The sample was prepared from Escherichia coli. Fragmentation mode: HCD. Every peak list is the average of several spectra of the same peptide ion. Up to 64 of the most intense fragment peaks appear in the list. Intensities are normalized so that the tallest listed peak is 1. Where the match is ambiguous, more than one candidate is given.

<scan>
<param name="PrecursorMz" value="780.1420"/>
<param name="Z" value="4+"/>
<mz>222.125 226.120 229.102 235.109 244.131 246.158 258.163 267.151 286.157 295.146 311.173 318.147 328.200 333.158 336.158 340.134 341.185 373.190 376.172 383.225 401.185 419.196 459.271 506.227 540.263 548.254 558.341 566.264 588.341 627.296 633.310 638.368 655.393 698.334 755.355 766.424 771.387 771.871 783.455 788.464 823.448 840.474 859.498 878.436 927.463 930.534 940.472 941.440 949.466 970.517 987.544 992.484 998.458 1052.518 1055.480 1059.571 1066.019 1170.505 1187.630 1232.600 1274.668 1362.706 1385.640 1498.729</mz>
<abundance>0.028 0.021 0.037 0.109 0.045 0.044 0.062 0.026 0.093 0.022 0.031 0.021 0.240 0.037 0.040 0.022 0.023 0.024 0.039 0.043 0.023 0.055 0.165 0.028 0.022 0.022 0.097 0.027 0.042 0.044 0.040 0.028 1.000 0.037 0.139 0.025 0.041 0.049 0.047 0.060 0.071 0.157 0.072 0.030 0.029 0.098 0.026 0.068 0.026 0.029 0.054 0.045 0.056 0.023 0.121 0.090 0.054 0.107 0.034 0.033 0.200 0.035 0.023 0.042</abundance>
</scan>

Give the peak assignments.
y2 +AR = 246.16 | y4 +NV = 459.27 | y5 +V = 558.34 | y6 +P = 655.39 | y6 2+ = 328.20 | y7 +Q = 783.46 | y8 +G = 840.47 | y9 +F = 987.54 | y12 +PMF = 1362.71 | b2 +AY = 235.11 | b3 +T = 336.16 | b12 = 1385.64 | b13 +L = 1498.73 | b15 2+ +KE = 878.44 | b17 2+ +PM = 992.48 | b18 2+ +F = 1066.02 | y6-NH3 = 638.37 | y7-NH3 = 766.42 | y8-NH3 = 823.45 | y9-NH3 = 970.52 | b3-H2O = 318.15 | b4-H2O = 419.20 | b5-H2O = 566.26 | internal-QP = 226.12 | internal-PM = 229.10 | internal-FF-CO = 267.15 | internal-FF = 295.15 | internal-PVN = 311.17 | internal-FGQ = 333.16 | internal-PMF = 376.17

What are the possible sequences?
#1 AYTTFSQTKNDQLKEPMFFGQPVNVAR, firm